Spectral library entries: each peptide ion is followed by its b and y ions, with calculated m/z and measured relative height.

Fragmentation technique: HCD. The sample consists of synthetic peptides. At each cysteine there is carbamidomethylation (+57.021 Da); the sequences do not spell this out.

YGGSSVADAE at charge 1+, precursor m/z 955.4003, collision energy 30
148.060 Th, 162 y1; 219.098 Th, 617 y2; 221.092 Th, 514 b2; 278.114 Th, 764 b3; 334.124 Th, 338 y3;
365.146 Th, 999 b4; 405.162 Th, 353 y4; 452.178 Th, 617 b5; 504.230 Th, 309 y5; 551.246 Th, 455 b6;
622.283 Th, 338 b7; 737.310 Th, 749 b8; 808.347 Th, 279 b9

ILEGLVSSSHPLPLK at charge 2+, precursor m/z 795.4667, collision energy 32
147.113 Th, 120 y1; 227.175 Th, 509 b2; 260.197 Th, 50 y2; 356.218 Th, 70 b3; 357.250 Th, 659 y3;
413.239 Th, 330 b4; 470.334 Th, 60 y4; 483.274 Th, 20 y9++; 526.324 Th, 150 b5; 532.809 Th, 80 y10++;
567.386 Th, 549 y5; 589.351 Th, 30 y11++; 617.861 Th, 140 y12++; 625.392 Th, 40 b6; 682.383 Th, 180 y13++;
704.445 Th, 110 y6; 712.424 Th, 20 b7; 738.925 Th, 120 y14++; 791.477 Th, 130 y7; 878.509 Th, 370 y8;
965.541 Th, 999 y9; 1023.547 Th, 80 b10; 1064.610 Th, 749 y10; 1120.600 Th, 50 b11; 1177.694 Th, 120 y11;
1233.684 Th, 130 b12; 1234.715 Th, 480 y12; 1363.758 Th, 440 y13; 1443.821 Th, 20 b14; 1476.842 Th, 30 y14

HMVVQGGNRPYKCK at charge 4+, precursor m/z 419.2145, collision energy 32
147.113 Th, 200 y1; 269.107 Th, 729 b2; 307.143 Th, 460 y2; 368.175 Th, 999 b3; 426.231 Th, 50 y6++;
435.238 Th, 40 y3; 467.243 Th, 420 b4; 483.253 Th, 50 y7++; 511.764 Th, 130 y8++; 540.274 Th, 689 y9++;
595.302 Th, 60 b5; 598.302 Th, 20 y4; 604.304 Th, 100 y10++; 695.354 Th, 70 y5; 1079.542 Th, 20 y9

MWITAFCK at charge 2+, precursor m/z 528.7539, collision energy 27
147.113 Th, 10 y1; 307.143 Th, 90 y2; 318.127 Th, 609 b2; 431.211 Th, 60 b3; 454.212 Th, 90 y3;
463.234 Th, 30 y7++; 525.249 Th, 120 y4; 532.259 Th, 20 b4; 626.297 Th, 539 y5; 739.381 Th, 999 y6;
925.460 Th, 240 y7

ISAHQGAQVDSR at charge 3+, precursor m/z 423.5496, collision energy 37
175.119 Th, 120 y1; 201.123 Th, 20 b2; 262.151 Th, 999 y2; 377.178 Th, 180 y3; 409.219 Th, 30 b4;
476.246 Th, 130 y4; 499.244 Th, 60 y9++; 537.278 Th, 20 b5; 594.299 Th, 30 b6; 604.305 Th, 80 y5;
665.337 Th, 40 b7; 675.342 Th, 40 y6; 732.363 Th, 340 y7; 793.395 Th, 10 b8; 860.422 Th, 200 y8;
997.481 Th, 10 y9